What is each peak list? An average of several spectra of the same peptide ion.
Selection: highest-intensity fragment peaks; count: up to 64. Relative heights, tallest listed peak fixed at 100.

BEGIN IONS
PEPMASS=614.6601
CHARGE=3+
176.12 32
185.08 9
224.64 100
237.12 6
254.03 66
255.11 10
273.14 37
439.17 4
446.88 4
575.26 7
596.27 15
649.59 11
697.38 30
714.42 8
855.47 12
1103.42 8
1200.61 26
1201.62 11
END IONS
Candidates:
1. RPPPPPPDQYTQALHK (prob. 0.99)
Modifications: none | Formula: C84H128N24O23 | Monoisotopic mass: 1840.9584 Da | Cleavages seen: 8 of 15
Annotation: 176.12 b3++, 224.64 b4++, 237.12 b2-NH3, 254.03 b2, 273.14 b5++, 596.27 y5, 649.59 y11++, 697.38 y6, 714.42 b13-H2O++, 1103.42 y9, 1200.61 y10, 1201.62 y10 M+1

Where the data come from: This one is from Zea mays. The method of fragmentation was HCD. Expect fragment mass errors of up to 0.5 m/z.